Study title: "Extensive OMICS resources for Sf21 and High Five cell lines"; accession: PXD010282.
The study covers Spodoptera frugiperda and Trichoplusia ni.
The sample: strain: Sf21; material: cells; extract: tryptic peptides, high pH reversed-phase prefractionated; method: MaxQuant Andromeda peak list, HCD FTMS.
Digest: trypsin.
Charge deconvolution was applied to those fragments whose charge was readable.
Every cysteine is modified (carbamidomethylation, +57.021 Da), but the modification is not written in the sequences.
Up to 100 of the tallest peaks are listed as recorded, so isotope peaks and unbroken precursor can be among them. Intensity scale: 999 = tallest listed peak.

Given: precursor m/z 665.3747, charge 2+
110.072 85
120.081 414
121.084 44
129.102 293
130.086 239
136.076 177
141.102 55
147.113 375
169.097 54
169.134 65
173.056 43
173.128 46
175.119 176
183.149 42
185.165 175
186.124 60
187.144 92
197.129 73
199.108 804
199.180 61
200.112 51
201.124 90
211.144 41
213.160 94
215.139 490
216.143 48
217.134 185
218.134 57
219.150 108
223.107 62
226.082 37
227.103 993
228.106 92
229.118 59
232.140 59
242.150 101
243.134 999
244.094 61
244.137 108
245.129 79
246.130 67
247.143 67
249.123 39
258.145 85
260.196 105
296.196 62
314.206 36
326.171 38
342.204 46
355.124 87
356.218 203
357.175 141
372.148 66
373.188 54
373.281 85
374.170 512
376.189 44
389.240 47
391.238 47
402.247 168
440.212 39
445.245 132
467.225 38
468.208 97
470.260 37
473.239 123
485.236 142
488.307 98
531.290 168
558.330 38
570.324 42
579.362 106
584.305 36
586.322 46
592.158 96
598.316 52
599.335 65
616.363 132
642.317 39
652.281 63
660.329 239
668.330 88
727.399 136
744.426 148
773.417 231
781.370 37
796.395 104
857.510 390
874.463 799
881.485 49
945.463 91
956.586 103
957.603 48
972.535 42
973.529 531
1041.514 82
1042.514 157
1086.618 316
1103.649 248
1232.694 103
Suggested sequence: PEFVLQQDLLK
Posterior probability: 99%
Other candidates: none
Modifications: none; Elemental formula: C62H100N14O18; Error: +0.6 ppm; Backbone bonds with an ion: 10 of 10; Precursor neutral mass: 1328.735 Da; Stretches of unproven order: none
Annotation: 147.11 y1, 260.20 y2, 373.28 y3, 488.31 y4, 616.36 y5, 744.43 y6, 857.51 y7, 956.59 y8, 1103.65 y9, 1232.69 y10, 227.10 b2, 374.17 b3, 473.24 b4, 586.32 b5, 129.10 y1-H2O, 130.09 y1-NH3, 599.34 y5-NH3, 727.40 y6-NH3, 1086.62 y9-NH3, 199.11 a2, 445.25 a4, 558.33 a5, 342.20 int(DLL), 357.18 int(QDL), 372.15 int(QQD), 376.19 int(EFV), 470.26 int(QDLL), 485.24 int(LQQD), 120.08 immonium F, 121.08 immonium F 13C, 200.11 a2 13C, 228.11 b2 13C